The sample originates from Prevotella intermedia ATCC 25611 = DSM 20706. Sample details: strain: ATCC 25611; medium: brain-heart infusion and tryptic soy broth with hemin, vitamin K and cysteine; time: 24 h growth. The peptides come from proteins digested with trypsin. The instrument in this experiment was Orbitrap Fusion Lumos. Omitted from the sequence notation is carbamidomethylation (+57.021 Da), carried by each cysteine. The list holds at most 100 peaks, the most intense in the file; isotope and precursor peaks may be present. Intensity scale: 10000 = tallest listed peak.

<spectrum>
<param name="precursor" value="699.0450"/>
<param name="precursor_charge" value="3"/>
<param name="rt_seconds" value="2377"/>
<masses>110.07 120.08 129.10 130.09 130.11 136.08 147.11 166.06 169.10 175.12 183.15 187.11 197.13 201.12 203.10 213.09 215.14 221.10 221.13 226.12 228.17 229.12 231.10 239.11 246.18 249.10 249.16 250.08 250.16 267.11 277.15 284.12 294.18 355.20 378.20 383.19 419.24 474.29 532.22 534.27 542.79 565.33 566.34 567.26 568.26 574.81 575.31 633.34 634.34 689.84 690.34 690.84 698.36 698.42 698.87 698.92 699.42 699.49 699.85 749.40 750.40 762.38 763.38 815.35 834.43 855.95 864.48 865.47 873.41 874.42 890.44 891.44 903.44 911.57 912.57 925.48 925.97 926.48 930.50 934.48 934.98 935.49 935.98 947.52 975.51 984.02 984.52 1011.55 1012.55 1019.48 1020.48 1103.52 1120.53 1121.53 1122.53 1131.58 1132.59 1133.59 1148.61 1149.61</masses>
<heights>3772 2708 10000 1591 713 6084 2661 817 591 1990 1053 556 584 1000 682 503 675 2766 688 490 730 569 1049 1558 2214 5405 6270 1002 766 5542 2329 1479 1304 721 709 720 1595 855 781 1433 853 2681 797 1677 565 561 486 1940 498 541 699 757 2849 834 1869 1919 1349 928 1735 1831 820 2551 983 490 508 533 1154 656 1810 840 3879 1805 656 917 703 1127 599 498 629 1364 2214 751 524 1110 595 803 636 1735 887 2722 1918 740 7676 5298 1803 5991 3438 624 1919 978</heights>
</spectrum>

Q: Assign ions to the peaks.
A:
H immonium 110.07
F immonium 120.08
y1-H2O 129.10
y1-NH3 130.09
y1-H2O M+1 130.11
y1 147.11
b2 228.17
y2 246.18
y4 474.29
b10++ 542.79
y9++ 574.81
y9++ M+1 575.31
b8 834.43
y7 864.48
b16++ 925.48
b16++ M+1 925.97
b16++ M+2 926.48
y16++ 934.48
y16++ M+1 934.98
y16++ M+2 935.49
b9 947.52
y17-NH3++ 975.51
y17++ 984.02
y17++ M+1 984.52
y8 1011.55
y8 M+1 1012.55
y9-NH3 1131.58
y9-NH3 M+1 1132.59
y9-NH3 M+2 1133.59
y9 1148.61
y9 M+1 1149.61

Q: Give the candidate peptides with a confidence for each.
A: KVGTFEATIHFFKDVEVK
P(correct): 0.99
Likely interfering peptide: YLTEQEVDMLR (2+, m/z 698.84): y1 175.12, b2 277.15, b3 378.20, y3 419.24, y4 534.27, y5 633.34, y6 762.38, y7 890.44, y8 1019.48, y9 1120.53